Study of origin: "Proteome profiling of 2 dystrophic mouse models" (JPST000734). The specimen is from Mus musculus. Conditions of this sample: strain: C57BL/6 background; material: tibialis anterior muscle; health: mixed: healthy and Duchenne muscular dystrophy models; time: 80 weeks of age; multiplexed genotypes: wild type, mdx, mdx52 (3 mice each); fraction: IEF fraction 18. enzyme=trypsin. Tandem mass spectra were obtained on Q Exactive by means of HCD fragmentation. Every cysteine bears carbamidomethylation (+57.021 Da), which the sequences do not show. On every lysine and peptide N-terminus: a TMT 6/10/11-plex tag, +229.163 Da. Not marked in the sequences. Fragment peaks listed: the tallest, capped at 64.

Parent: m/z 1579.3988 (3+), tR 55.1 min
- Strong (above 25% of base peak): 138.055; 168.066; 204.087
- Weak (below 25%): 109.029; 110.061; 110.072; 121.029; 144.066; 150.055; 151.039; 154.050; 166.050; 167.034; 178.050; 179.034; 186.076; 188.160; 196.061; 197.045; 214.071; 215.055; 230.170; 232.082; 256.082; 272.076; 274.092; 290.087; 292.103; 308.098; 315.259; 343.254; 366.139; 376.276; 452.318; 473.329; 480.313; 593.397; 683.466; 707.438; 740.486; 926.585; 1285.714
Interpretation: not identified